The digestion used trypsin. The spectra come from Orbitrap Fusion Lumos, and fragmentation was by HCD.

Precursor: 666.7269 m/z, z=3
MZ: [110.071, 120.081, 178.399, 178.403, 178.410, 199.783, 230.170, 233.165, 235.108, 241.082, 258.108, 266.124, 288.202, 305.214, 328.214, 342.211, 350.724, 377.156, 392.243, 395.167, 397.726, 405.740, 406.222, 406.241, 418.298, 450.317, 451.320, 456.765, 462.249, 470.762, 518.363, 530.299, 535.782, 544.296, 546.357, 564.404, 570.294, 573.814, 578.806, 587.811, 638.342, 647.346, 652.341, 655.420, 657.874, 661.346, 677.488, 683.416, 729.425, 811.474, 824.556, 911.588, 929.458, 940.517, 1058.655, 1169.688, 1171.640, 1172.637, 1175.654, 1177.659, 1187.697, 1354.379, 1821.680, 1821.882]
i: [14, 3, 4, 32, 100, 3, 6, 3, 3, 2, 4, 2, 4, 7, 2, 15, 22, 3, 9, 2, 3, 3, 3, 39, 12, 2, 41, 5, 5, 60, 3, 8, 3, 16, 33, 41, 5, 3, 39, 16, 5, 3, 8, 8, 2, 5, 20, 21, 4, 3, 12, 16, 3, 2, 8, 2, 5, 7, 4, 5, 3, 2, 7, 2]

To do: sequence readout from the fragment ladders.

The precursor has m/z 666.7269 and charge 3+, which gives a neutral mass of 1997.159 Da.

y ions, from the C-terminus, starting at water plus a proton (19.018):
y1 451.320: +432.302 = K(+304.21)
y2 564.404: +113.084 = L/I
y3 677.488: +113.084 = L/I
y4 824.556: +147.068 = F
y5 911.588: +87.032 = S
y6 1058.655: +147.067 = F
y7 1187.697: +129.042 = E
Subtract the last y ion from the whole peptide (MH+): 810.47 = unidentified residues

From the N-terminus, the b series, with one proton (1.007) as its origin:
b1 418.298: +417.291 = L/I with the terminal +304.21
b2 546.357: +128.059 = Q
b3 683.416: +137.059 = H
b4 811.474: +128.058 = Q
b5 940.517: +129.043 = E

The peptide matched here is (+304.21)-LQHQEFSFLLK(+304.21); its mass is calculated as 1997.160 Da. The masses do not tell L from I, so that choice is not read from the ladders.

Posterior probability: 0.99
Ion assignments: 470.762 = b5^2 | 564.404 = y2 | 451.320 = y1 | 406.241 = b4^2 | 578.806 = b7-18^2 | 546.357 = b2 | 683.416 = b3 | 677.488 = y3 | 544.296 = b6^2 | 911.588 = y5 | 587.811 = b7^2 | 342.211 = b3^2 | 110.071 = imm(H) | 824.556 = y4 | 418.298 = b1 | 652.341 = b8-18^2 | 655.420 = a3 | 1058.655 = y6 | 305.214 = intact tag | 462.249 = b5-17^2 | 661.346 = b8^2 | 258.108 = internal QE | 811.474 = b4 | 120.081 = imm(F) | 1187.697 = y7 | 518.363 = a2 | 535.782 = b6-17^2 | 235.108 = internal FS | 397.726 = b4-17^2 | 377.156 = internal HQE-18 | 395.167 = internal HQE | 266.124 = internal QH | 940.517 = b5 | 1169.688 = y7-18